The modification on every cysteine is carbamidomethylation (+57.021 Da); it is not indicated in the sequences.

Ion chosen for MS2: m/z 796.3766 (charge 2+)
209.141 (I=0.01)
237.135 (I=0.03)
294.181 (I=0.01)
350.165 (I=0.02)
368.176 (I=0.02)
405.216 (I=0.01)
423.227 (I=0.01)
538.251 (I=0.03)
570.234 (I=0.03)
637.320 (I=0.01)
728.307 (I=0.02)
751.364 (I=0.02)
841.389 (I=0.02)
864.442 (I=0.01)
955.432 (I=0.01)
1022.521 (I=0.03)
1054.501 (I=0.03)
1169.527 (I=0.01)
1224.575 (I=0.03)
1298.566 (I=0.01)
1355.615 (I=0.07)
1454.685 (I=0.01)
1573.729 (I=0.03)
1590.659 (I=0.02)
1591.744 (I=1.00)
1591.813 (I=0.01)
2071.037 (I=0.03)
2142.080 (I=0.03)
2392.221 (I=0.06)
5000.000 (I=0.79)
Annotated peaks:
y2: 294.181
y3: 423.227
y4: 538.251
y5: 637.320
y6: 751.364
y7: 864.442
y9: 1022.521
y11: 1224.575
y12: 1355.615
y13: 1454.685
b2: 237.135
b3: 368.176
b5: 570.234
b7: 728.307
b8: 841.389
b9: 955.432
b10: 1054.501
b11: 1169.527
b12: 1298.566
y3-H2O: 405.216
b3-H2O: 350.165
a2: 209.141
precursor: 1591.744
First choice: HVMSDGTINVDEFK, near certain, 99%
Error: +2.4 ppm; Matched intensity: 60%; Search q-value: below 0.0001; Observed mass: 1590.739 Da; Order not shown by the fragments: S4-D5, G6-T7, F13-K14

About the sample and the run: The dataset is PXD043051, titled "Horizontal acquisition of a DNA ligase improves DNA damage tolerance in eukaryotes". The material is from Adineta vaga. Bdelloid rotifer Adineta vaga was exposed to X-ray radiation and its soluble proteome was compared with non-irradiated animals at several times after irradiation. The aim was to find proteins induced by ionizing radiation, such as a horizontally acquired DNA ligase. Sample conditions: material: whole animal soluble protein extract. The sample was digested using trypsin. Spectrometer: timsTOF Pro.